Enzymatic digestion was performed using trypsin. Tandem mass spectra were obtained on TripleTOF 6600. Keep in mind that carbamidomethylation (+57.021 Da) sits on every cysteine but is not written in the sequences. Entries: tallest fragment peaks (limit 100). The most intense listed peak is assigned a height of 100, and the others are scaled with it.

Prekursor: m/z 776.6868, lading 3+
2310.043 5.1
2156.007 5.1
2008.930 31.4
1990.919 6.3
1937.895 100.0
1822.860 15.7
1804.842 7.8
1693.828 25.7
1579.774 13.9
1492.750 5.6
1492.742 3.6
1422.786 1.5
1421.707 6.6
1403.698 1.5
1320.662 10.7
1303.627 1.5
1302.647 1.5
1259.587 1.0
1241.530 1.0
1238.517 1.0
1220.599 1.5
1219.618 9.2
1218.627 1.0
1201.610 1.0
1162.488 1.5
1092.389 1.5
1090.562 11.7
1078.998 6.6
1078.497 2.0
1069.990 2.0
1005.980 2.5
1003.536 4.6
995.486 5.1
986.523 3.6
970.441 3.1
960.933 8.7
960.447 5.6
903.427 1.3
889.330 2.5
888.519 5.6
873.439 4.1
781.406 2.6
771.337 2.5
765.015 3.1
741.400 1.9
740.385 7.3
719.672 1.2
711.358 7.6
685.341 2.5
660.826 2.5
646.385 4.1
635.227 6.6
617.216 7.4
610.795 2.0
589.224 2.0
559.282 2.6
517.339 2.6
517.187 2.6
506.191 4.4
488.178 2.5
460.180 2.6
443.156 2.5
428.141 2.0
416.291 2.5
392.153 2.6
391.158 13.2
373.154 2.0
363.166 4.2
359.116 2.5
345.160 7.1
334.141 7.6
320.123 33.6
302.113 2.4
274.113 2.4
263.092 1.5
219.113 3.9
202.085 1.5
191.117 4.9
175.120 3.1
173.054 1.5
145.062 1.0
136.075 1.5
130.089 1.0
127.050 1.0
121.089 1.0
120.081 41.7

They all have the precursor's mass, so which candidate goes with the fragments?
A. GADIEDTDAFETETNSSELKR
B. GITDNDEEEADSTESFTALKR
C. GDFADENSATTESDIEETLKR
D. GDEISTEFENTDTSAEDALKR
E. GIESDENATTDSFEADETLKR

Answer: C (GDFADENSATTESDIEETLKR). b and y ions matched in the spectrum: 2 for A, 2 for B, 25 for C, 7 for D and 4 for E.

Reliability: 99%
Peaks accounted for: 120.08 Imm-F | 145.06 a2 | 173.05 b2 | 175.12 y1 | 191.12 internal FA-CO | 219.11 internal FA | 302.11 b3-H2O | 320.12 b3 | 334.14 internal DFA | 359.12 internal DEN | 363.17 a4 | 373.15 b4-H2O | 391.16 b4 | 416.29 y3 | 488.18 b5-H2O | 506.19 b5 | 517.34 y4 | 617.22 b6-H2O | 635.23 b6 | 646.39 y5 | 660.83 y11^2+ | 711.36 y12^2+ | 888.52 y7 | 889.33 b9-H2O | 903.43 y16-NH3^2+ | 960.45 y17-H2O^2+ | 960.93 y17-NH3^2+ | 986.52 y8-NH3 | 1003.54 y8 | 1069.99 y19-NH3^2+ | 1078.50 y19^2+ | 1090.56 y9 | 1201.61 y10-H2O | 1219.62 y10 | 1302.65 y11-H2O | 1303.63 y11-NH3 | 1320.66 y11 | 1403.70 y12-H2O | 1421.71 y12 | 1492.75 y13 | 1579.77 y14 | 1693.83 y15 | 1804.84 y16-H2O | 1822.86 y16 | 1937.90 y17 | 1990.92 y18-H2O | 2008.93 y18 | 2156.01 y19